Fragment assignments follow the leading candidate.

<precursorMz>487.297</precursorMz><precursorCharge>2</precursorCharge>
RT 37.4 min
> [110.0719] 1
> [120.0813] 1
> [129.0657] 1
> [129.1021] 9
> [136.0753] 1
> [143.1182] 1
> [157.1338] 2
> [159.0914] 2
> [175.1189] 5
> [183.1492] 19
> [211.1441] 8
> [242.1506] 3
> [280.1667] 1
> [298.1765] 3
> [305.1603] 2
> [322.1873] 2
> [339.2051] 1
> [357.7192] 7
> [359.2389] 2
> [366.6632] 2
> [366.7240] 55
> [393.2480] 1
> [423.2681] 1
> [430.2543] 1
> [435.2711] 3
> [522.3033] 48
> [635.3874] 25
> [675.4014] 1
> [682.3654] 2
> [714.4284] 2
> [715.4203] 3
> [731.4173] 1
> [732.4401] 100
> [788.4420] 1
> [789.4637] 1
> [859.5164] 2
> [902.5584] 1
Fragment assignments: y1 +R = 175.1189, y2 +F = 322.1873, y3 +I = 435.2711, y4 +S = 522.3033, y5 +L = 635.3874, y6 +P = 732.4401, y6^2+ = 366.7240, y7^2+ +I = 423.2681, b2 +AG = 129.0657, b3 +I = 242.1506, b4 +P = 339.2051, y2-NH3 = 305.1603, y6-H2O = 714.4284, y6-NH3 = 715.4203, y6-H2O^2+ = 357.7192, int(IP-CO) = 183.1492, int(IP) = 211.1441, int(PLS-H2O) = 280.1667, int(PLS) = 298.1765, imm F = 120.0813
Best hit: AGIPLSIFR, confident, 99%
Molecular formula: C46H76N12O11 | Matched intensity: 90% | Cleavages seen: 7 of 8 | Organism: Akkermansia muciniphila | Observed mass: 972.579 Da

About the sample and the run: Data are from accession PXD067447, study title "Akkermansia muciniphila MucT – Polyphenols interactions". Organism: Akkermansia muciniphila ATCC BAA-835. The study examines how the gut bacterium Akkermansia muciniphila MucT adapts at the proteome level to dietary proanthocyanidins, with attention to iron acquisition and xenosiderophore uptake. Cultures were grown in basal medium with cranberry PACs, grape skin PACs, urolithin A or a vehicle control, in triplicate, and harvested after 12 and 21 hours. The sample: strain: MucT (ATCC BAA-835); material: cells; medium: basal medium; treatment: vehicle control; time: 12 h. Protease: trypsin. Instrument used: Orbitrap Exploris 480. Fragmentation used: HCD.